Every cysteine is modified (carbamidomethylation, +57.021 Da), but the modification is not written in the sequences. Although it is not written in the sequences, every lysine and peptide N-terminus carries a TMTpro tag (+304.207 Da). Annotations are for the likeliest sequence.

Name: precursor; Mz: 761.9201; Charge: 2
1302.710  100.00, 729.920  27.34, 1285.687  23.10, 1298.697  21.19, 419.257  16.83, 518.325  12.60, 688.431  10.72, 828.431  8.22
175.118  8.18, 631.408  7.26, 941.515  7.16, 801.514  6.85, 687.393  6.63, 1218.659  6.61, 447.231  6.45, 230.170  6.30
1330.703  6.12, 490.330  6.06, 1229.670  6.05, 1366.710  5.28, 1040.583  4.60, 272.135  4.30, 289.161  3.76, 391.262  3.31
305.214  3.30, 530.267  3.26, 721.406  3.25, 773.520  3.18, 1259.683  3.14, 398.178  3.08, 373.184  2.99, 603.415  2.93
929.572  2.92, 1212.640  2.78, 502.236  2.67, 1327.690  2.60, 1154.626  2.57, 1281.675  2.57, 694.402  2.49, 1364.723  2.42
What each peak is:
729.920: parent-CH4SO²⁺
419.257: b1
518.325: b2
688.431: b4
828.431: y8-CH4SO
175.118: y1
631.408: b3
941.515: y9-CH4SO
801.514: b5
447.231: y4
1330.703: b10-H2O
490.330: a2
1040.583: y10-CH4SO
272.135: y2-NH3
289.161: y2
391.262: a1
305.214: intact tag
530.267: y5-CH4SO
773.520: a5
373.184: y3-NH3
603.415: a3
929.572: b6
Sequences that fit:
1. NVIGLQM(ox)GTNR - 99%
Mods: oxidation on M7; Molecular formula: C57[13C]7H112N18[15N]2O20S; Protein: Transgelin-2 (Tagln2, Q9WVA4); Species: Mus musculus; Neutral mass: 1521.826 Da

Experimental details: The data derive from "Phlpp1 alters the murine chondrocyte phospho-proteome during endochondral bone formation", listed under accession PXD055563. Sampled organism(s): Mus musculus. Recorded for this sample: material: chondrocytes; extract: total protein (unenriched); fraction: 07. The peptides come from proteins digested with trypsin. Acquisition was done on Orbitrap Fusion Lumos.